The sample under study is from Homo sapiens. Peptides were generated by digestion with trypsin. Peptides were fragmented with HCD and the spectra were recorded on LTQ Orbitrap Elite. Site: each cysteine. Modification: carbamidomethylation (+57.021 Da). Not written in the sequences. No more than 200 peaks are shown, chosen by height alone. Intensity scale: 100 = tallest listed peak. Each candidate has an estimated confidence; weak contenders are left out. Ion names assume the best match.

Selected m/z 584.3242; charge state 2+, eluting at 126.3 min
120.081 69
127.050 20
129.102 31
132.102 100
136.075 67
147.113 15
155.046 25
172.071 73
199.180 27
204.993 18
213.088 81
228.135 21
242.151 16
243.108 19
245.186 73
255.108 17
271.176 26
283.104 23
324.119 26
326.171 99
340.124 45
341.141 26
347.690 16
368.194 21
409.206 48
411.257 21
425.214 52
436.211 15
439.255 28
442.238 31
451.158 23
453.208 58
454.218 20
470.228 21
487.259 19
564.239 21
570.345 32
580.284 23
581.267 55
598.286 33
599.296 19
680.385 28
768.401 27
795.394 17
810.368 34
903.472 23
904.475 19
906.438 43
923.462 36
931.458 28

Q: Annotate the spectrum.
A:
y1: 132.102
b2-NH3: 155.046
b2: 172.071
int. PD: 213.088
int. GGI: 228.135
int. IQ: 242.151
b3: 243.108
y2: 245.186
b4-NH3: 283.104
int. PDL: 326.171
b5-NH3: 340.124
int. PDLL: 439.255
a6: 442.238
b6-NH3: 453.208
b6: 470.228
y5: 570.345
b7-H2O: 580.284
b7-NH3: 581.267
b7: 598.286
y6-H2O: 680.385
b9: 810.368
b10-NH3: 906.438
b10: 923.462

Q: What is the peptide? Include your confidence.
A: GNAGGIQPDLLI [firm, 99%]

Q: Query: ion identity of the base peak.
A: The annotation at m/z 132.102 is y1, which stands for the last residue (I), charge 1+.

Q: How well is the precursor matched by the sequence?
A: Taking 584.3220 as the calculated m/z, the error equals +3.7 ppm.

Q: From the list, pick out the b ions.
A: b2, b3, b6, b7, b9 and b10.